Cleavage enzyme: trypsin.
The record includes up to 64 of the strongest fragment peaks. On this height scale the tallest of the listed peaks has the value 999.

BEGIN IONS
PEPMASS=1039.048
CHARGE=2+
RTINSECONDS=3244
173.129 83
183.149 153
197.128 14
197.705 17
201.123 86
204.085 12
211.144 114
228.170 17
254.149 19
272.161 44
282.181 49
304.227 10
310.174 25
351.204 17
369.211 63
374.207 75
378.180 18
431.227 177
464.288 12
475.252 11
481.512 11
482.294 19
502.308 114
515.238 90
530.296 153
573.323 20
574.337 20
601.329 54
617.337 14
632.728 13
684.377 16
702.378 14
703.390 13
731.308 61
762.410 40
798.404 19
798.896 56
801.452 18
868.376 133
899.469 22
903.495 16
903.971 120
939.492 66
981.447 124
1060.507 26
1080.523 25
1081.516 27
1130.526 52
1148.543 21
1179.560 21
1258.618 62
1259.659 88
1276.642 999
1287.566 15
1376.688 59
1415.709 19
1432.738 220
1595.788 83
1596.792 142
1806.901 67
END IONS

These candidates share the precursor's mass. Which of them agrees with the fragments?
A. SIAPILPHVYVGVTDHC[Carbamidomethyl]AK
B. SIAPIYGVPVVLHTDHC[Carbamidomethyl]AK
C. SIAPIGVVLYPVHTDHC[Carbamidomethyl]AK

B, SIAPIYGVPVVLHTDHC[Carbamidomethyl]AK. Matched ions (b and y): 9 for A, 16 for B and 10 for C.

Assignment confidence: near certain
Annotated peaks:
- 173.129: a2+
- 183.149: internal PI-CO
- 197.128: internal VP
- 201.123: b2+
- 211.144: internal PI
- 254.149: b3-H2O+
- 272.161: b3+
- 282.181: internal IAP
- 351.204: b4-H2O+
- 369.211: b4+
- 374.207: internal PIY
- 378.180: y3+
- 431.227: internal PIYG
- 464.288: b5-H2O+
- 482.294: b5+
- 515.238: y4+
- 530.296: internal PIYGV
- 684.377: b7-H2O+
- 702.378: b7+
- 731.308: y6+
- 798.404: y14++
- 801.452: b8+
- 868.376: y7+
- 981.447: y8+
- 1080.523: y9+
- 1258.618: y11-H2O+
- 1276.642: y11+
- 1415.709: y13-NH3+
- 1432.738: y13+
- 1595.788: y14+
- 1596.792: y14+ 13C